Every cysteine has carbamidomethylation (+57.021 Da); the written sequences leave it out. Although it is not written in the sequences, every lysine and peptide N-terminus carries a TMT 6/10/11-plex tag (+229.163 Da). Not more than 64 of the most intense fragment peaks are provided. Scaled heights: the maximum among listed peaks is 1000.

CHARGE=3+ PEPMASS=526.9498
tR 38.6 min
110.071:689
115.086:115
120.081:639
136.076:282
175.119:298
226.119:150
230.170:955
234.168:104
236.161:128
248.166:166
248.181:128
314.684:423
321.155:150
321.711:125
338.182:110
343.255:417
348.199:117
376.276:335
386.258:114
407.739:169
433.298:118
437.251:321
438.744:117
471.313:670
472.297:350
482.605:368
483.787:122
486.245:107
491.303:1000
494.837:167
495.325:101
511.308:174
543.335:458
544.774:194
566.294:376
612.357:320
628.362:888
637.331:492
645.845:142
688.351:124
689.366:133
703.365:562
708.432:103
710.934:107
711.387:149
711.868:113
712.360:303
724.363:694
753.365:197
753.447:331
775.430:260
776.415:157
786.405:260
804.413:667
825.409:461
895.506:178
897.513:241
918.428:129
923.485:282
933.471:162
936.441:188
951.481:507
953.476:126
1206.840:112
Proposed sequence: LEACTFHKD
Certainty: 99%
PTMs: only the fixed ones
Mass error: -0.1 ppm
Matched intensity: 49%
Bonds covered: 7 of 8
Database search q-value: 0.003
Neutral mass: 1577.828 Da
Order not fixed by the main ion series: K8-D9
Explained peaks:
110.071:689 <immonium H>
115.086:115 <unassigned>
120.081:639 <immonium F>
136.076:282 <unassigned>
175.119:298 <unassigned>
226.119:150 <unassigned>
230.170:955 <cleaved tag>
234.168:104 <unassigned>
236.161:128 <unassigned>
248.166:166 <unassigned>
248.181:128 <unassigned>
314.684:423 <y3²⁺>
321.155:150 <unassigned>
321.711:125 <unassigned>
338.182:110 <unassigned>
343.255:417 <b1>
348.199:117 <unassigned>
376.276:335 <unassigned>
386.258:114 <unassigned>
407.739:169 <unassigned>
433.298:118 <unassigned>
437.251:321 <unassigned>
438.744:117 <y5²⁺>
471.313:670 <unassigned>
472.297:350 <b2>
482.605:368 <unassigned>
483.787:122 <unassigned>
486.245:107 <unassigned>
491.303:1000 <y2>
494.837:167 <unassigned>
495.325:101 <internal-HK>
511.308:174 <unassigned>
543.335:458 <b3>
544.774:194 <b7²⁺>
566.294:376 <unassigned>
612.357:320 <unassigned>
628.362:888 <y3>
637.331:492 <unassigned>
645.845:142 <unassigned>
688.351:124 <unassigned>
689.366:133 <unassigned>
703.365:562 <b4>
708.432:103 <unassigned>
710.934:107 <unassigned>
711.387:149 <unassigned>
711.868:113 <unassigned>
712.360:303 <unassigned>
724.363:694 <unassigned>
753.365:197 <unassigned>
753.447:331 <unassigned>
775.430:260 <y4>
776.415:157 <a5>
786.405:260 <b5-H2O>
804.413:667 <b5>
825.409:461 <unassigned>
895.506:178 <unassigned>
897.513:241 <unassigned>
918.428:129 <unassigned>
923.485:282 <a6>
933.471:162 <b6-H2O>
936.441:188 <unassigned>
951.481:507 <b6>
953.476:126 <unassigned>
1206.840:112 <unassigned>

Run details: Organism of origin: Felis catus. Sample details: material: kidney medulla. Protease: trypsin. The instrument in this experiment was Orbitrap Fusion Lumos.